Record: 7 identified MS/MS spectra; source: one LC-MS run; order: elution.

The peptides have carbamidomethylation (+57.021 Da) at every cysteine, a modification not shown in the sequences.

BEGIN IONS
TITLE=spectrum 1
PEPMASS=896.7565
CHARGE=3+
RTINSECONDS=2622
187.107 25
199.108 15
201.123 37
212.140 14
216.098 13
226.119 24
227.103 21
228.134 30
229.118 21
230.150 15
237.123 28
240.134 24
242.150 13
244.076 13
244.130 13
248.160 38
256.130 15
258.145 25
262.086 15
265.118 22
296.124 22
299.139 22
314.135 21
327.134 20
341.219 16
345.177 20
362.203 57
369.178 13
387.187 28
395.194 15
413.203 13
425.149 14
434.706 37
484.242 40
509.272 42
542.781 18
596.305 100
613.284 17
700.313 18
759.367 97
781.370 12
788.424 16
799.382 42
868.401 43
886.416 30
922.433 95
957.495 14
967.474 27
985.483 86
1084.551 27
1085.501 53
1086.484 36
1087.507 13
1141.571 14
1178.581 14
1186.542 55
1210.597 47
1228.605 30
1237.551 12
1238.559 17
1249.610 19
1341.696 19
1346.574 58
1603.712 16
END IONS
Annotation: y2 = 248.160 | y3 = 362.203 | y4 = 509.272 | y5 = 596.305 | y6 = 759.367 | y7 = 922.433 | y8 = 1085.501 | y9 = 1186.542 | y10 = 1346.574 | y13 = 1603.712 | b2 = 258.145 | b3 = 387.187 | b4 = 484.242 | b5 = 613.284 | b6 = 700.313 | b7 = 799.382 | b8 = 886.416 | b9 = 985.483 | b10 = 1084.551 | b10++ = 542.781 | b11 = 1141.571 | b12 = 1228.605 | b13 = 1341.696 | y3-NH3 = 345.177 | b2-H2O = 240.134 | b3-H2O = 369.178 | b7-H2O = 781.370 | b8-H2O = 868.401 | b8-H2O++ = 434.706 | b9-H2O = 967.474 | b12-H2O = 1210.597 | a2 = 230.150 | a9 = 957.495 | int SV = 187.107 | int EP-CO = 199.108 | int SL = 201.123 | int NT = 216.098 | int VGS-H2O = 226.119 | int EP = 227.103 | int TY-CO = 237.123 | int CT-H2O = 244.076 | int VGS = 244.130 | int CT = 262.086 | int TY = 265.118 | int PES-H2O = 296.124 | int YY-CO = 299.139 | int PES = 314.135 | int YY = 327.134 | int PESV = 413.203 | int CTY = 425.149
Candidate: KEEPESVSVVGSLCTYYYSFNTK with an M+1 precursor (99%)

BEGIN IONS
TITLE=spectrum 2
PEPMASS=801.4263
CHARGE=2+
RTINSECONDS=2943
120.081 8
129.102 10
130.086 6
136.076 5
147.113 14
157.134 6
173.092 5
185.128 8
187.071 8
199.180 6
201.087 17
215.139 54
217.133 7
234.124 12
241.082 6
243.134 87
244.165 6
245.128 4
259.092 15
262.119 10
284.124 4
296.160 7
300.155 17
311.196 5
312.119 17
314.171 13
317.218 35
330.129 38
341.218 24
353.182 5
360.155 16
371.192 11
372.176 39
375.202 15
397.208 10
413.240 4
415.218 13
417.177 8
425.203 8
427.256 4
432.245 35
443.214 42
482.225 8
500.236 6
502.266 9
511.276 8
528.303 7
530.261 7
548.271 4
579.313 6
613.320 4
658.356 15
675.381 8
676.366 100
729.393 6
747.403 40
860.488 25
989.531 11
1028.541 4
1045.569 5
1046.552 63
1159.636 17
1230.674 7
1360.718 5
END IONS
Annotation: y1 = 147.113 | y3 = 317.218 | y4 = 432.245 | y5 = 579.313 | y6 = 676.366 | y7 = 747.403 | y8 = 860.488 | y9 = 989.531 | y10 = 1046.552 | y11 = 1159.636 | y12 = 1230.674 | b2 = 243.134 | b3 = 372.176 | b4 = 443.214 | b6 = 613.320 | y1-H2O = 129.102 | y1-NH3 = 130.086 | y4-NH3 = 415.218 | y10-H2O = 1028.541 | b4-H2O = 425.203 | a2 = 215.139 | int AL-CO = 157.134 | int EA-CO = 173.092 | int AL = 185.128 | int GE = 187.071 | int EA = 201.087 | int PF-CO = 217.133 | int EE-H2O = 241.082 | int PF = 245.128 | int EE = 259.092 | int EAL-H2O = 296.160 | int LGE = 300.155 | int EEA-H2O = 312.119 | int EAL = 314.171 | int EEA = 330.129 | int PFN[Deamidated] = 360.155 | int EALG = 371.192 | int LGEL = 413.240 | int PFN[Deamidated]G = 417.177 | int PFN[Deamidated]GL = 530.261 | immonium F = 120.081
Candidate: IEEALGELAPFN[Deamidated]GLK (99%)

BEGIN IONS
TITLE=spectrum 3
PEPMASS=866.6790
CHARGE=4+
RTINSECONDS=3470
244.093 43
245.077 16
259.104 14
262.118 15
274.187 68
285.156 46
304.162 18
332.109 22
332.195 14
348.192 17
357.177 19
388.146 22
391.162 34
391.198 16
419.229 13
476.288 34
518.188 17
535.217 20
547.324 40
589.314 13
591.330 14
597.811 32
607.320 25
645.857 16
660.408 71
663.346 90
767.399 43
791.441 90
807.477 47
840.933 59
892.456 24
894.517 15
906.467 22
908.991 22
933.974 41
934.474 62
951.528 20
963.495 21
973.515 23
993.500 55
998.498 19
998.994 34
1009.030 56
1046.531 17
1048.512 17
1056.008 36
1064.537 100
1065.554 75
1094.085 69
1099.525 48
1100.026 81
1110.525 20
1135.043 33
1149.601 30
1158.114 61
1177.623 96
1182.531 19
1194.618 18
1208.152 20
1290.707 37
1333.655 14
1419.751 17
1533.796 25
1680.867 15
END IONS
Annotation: y2 = 304.162 | y5 = 663.346 | y6 = 791.441 | y7 = 906.467 | y8 = 993.500 | y9 = 1064.537 | y10 = 1177.623 | y10++ = 589.314 | y11 = 1290.707 | y11++ = 645.857 | y12 = 1419.751 | y13 = 1533.796 | y13++ = 767.399 | y14 = 1680.867 | y14++ = 840.933 | y15++ = 933.974 | y16++ = 998.498 | y17++ = 1056.008 | y18++ = 1099.525 | y19++ = 1135.043 | b4 = 476.288 | b5 = 547.324 | b6 = 660.408 | b7 = 807.477 | b8 = 894.517 | b9 = 951.528 | b11 = 1194.618 | b11++ = 597.811 | y9-H2O = 1046.531 | int NE = 244.093 | int DE = 245.077 | int SGN = 259.104 | int FN = 262.118 | int SDE = 332.109 | int FIA = 332.195 | int SFI = 348.192 | int NEI = 357.177 | int SGNE = 388.146 | int FNE = 391.162 | int SFIA = 419.229 | int SDEW = 518.188 | y15++ 13C = 934.474 | y16++ 13C = 998.994 | y18++ 13C = 1100.026
Candidate: KSFIALFSGNEASDEWFNEILASDKPYVER with an M+1 precursor (99%)

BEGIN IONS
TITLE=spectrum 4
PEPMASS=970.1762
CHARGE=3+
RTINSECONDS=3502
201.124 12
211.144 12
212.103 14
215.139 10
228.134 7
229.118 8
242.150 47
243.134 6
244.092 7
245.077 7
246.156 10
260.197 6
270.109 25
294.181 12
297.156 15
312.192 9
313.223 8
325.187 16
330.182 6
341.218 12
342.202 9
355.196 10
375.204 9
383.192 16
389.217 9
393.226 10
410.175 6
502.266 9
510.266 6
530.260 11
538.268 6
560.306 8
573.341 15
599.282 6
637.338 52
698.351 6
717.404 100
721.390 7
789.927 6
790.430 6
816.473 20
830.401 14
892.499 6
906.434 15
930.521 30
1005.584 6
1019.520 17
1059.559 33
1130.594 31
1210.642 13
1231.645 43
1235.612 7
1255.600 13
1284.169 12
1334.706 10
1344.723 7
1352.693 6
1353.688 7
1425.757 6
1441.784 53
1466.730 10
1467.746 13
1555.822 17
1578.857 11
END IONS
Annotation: y2 = 246.156 | y3 = 393.226 | y6 = 717.404 | y7 = 816.473 | y8 = 930.521 | y9 = 1059.559 | y10 = 1130.594 | y11 = 1231.645 | y12 = 1344.723 | y13 = 1441.784 | y13++ = 721.390 | y14 = 1555.822 | b3 = 375.204 | b4 = 538.268 | b5 = 637.338 | b8 = 906.434 | b9 = 1019.520 | b9++ = 510.266 | b12 = 1352.693 | b13 = 1466.730 | b5-CH4SO = 573.341 | b11-H2O = 1235.612 | int DL-CO = 201.124 | int PL = 211.144 | int NP = 212.103 | int LT = 215.139 | int NL = 228.134 | int DL = 229.118 | int EN = 244.092 | int PGD = 270.109 | int PLT-H2O = 294.181 | int PLT = 312.192 | int NPL = 325.187 | int PGDL = 383.192 | int M[Oxidation]VY = 410.175 | int PGDLF = 530.260 | b12 13C = 1353.688 | b13 13C = 1467.746
Candidate: KM[Oxidation]VYVPGDLFSVNPLTAENVPNLFAR with an M+1 precursor (99%)

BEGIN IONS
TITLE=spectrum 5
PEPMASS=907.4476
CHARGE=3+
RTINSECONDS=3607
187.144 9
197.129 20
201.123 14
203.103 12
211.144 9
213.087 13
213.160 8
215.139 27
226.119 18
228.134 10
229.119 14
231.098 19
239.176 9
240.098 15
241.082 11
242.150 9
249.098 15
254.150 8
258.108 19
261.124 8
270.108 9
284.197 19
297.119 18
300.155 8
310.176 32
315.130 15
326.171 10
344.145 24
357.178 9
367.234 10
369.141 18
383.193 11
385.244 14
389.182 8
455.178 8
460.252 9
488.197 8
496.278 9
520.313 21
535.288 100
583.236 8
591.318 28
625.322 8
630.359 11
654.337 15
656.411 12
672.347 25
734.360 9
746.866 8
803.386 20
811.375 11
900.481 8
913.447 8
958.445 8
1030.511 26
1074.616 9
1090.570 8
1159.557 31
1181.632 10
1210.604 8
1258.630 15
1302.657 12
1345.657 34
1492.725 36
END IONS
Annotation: y2 = 310.176 | y4 = 535.288 | y5 = 672.347 | y6 = 803.386 | y8 = 1030.511 | y9 = 1159.557 | y10 = 1258.630 | y11 = 1345.657 | y12 = 1492.725 | y12++ = 746.866 | b3 = 284.197 | b4 = 385.244 | b4-H2O = 367.234 | b5-H2O = 496.278 | b6-H2O = 625.322 | int LDD = 344.145 | int QLD = 357.178 | int PQY = 389.182 | int TEEQ = 488.197
Candidate: GLLTEEQLDDIFSVENLMHPQYK with an M+1 precursor (95%)

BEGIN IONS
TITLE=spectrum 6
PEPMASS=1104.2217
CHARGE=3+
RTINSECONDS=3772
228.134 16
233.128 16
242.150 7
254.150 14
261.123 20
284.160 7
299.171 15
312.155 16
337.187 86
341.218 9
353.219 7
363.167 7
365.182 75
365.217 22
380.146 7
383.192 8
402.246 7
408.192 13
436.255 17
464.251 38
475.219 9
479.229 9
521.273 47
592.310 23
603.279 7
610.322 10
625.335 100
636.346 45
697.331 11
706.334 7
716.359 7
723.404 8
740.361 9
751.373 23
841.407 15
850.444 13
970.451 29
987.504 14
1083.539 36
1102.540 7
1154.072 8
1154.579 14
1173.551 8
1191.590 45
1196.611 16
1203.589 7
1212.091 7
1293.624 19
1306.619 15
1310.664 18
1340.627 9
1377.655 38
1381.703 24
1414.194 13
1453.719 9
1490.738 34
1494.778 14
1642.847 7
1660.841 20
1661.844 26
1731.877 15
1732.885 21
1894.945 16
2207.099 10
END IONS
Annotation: y3 = 402.246 | y5 = 636.346 | y6 = 751.373 | y7 = 850.444 | y8 = 987.504 | y10 = 1191.590 | y11 = 1306.619 | y12 = 1377.655 | y13 = 1490.738 | y15 = 1660.841 | y16 = 1731.877 | y17 = 1894.945 | y21++ = 1154.072 | b4 = 383.192 | b7 = 610.322 | b8 = 723.404 | b11 = 1102.540 | y15-H2O = 1642.847 | b4-H2O = 365.182 | b5-H2O = 464.251 | b6-H2O = 521.273 | b7-H2O = 592.310 | int NI = 228.134 | int GAI = 242.150 | int PGV = 254.150 | int ANI = 299.171 | int PDV = 312.155 | int VGAI = 341.218 | int PGVV = 353.219 | int YDT = 380.146 | int PDVY = 475.219 | int PDVYAG = 603.279 | y21++ 13C = 1154.579 | y15 13C = 1661.844 | y16 13C = 1732.885
Candidate: EPGVVGAIYDTPDVYAGIIADGFHVDYANIR with an M+3 precursor (99%)

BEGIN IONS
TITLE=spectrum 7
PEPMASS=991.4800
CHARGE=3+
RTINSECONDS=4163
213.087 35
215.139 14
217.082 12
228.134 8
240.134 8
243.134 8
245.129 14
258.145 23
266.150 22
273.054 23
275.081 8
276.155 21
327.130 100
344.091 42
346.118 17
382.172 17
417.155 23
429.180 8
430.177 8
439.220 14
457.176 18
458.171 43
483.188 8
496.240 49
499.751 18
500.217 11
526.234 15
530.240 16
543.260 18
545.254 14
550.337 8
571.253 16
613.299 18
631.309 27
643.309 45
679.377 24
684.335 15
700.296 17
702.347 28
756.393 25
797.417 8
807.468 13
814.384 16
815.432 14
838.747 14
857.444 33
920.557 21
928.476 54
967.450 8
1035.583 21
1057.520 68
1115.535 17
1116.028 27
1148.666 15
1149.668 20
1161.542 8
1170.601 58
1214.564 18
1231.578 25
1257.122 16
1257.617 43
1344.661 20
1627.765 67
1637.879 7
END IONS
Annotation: y2 = 276.155 | y3 = 439.220 | y4 = 496.240 | y5 = 643.309 | y6 = 756.393 | y7 = 857.444 | y8 = 928.476 | y9 = 1057.520 | y10 = 1170.601 | y14 = 1627.765 | y14++ = 814.384 | b2 = 217.082 | b6 = 631.309 | b7 = 702.347 | b8 = 815.432 | b12 = 1231.578 | b13 = 1344.661 | y2-H2O = 258.145 | b5-H2O = 500.217 | b6-H2O = 613.299 | b7-H2O = 684.335 | b8-H2O = 797.417 | int PD = 213.087 | int TL = 215.139 | int IN = 228.134 | int LE = 243.134 | int PF = 245.129 | int NC = 275.081 | int PDN = 327.130 | int NCA = 346.118 | int NCAA = 417.155 | int PDNM = 458.171 | int PDNML = 571.253 | int PDNMLE = 700.296
Candidate: SEGPFIAINCAAIPDNMLEATLFGYEK with an M+1 precursor (99%)

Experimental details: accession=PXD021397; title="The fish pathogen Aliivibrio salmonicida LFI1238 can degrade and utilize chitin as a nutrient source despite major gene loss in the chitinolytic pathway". Source organism: Aliivibrio salmonicida LFI1238. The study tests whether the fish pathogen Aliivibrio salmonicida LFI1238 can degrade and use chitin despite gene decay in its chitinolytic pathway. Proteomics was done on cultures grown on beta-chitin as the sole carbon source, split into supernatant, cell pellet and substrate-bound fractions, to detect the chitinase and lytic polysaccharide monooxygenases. Sample details: strain: LFI1238; medium: minimal medium with 1% beta-chitin as sole carbon source; time: mid-exponential phase. Proteins were cut into peptides with trypsin. Note that the data were acquired on Q Exactive with HCD fragmentation.